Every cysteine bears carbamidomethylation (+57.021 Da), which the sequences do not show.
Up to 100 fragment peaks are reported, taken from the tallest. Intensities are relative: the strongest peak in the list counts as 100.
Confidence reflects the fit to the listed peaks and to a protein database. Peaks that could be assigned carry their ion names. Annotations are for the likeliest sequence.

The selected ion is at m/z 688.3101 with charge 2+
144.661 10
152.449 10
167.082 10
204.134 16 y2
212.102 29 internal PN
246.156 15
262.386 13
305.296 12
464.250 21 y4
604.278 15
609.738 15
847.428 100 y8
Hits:
- SDDPNPANTPYGK (prob. 0.90)
Mods: none; Elemental formula: C58H86N16O23; Mass error: +0.3 ppm; Share of listed intensity explained: 63%; Cleavages seen: 3 of 12; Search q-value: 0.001; Order not fixed by the main ion series: S1-N5, P6-T9, P10-Y11, G12-K13

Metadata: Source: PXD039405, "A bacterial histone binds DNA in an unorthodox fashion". Conditions of this sample: organism: Bdellovibrio bacteriovorus; material: cells; extract: whole cell extract; method: Q Exactive, HCD, 120 min gradient. The peptides result from digestion with trypsin. For these spectra the fragmentation method was HCD.